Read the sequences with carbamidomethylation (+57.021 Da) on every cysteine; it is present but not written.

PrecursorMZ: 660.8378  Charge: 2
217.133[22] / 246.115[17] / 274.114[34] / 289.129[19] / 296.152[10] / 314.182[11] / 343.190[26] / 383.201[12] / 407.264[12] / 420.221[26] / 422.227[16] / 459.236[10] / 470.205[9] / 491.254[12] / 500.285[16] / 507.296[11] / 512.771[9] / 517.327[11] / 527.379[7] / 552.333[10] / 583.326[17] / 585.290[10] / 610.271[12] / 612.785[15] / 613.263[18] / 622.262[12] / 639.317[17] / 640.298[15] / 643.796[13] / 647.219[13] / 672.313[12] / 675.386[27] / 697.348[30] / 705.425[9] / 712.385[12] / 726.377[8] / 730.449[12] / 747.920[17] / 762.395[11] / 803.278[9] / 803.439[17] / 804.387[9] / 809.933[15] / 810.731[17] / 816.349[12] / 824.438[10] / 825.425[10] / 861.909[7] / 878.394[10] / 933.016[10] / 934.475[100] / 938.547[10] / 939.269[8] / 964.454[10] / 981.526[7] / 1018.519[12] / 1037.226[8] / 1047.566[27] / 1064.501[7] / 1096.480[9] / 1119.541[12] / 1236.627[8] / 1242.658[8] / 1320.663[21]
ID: SWIMQALASWK, 0.99
Chemical formula: C62H93N15O15S | Precursor mass error: -6.5 ppm | Share of listed intensity explained: 29% | Bond coverage: 6 of 10 | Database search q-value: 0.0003 | Neutral mass: 1319.661 Da | Order not shown by the fragments: S1-W2, A6-L7, S9-K11
Explained peaks: 420.221 = y3, 491.254 = y4, 675.386 = y6, 803.439 = y7, 934.475 = y8, 1047.566 = y9, 274.114 = b2, 459.236 = y8-17^2, 1320.663 = parent

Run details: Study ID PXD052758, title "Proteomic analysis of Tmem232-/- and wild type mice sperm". Taxonomy: Mus musculus. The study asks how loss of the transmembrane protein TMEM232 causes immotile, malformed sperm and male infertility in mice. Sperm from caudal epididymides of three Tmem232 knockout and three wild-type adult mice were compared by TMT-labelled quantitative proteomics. The sample: material: sperm from caudal epididymis; time: 8 weeks old; multiplexed genotypes: Tmem232 knockout and wild type. For digestion, trypsin was used. The data come from timsTOF Pro. Fragment m/z values are singly charged equivalents where a charge could be assigned, and as recorded otherwise.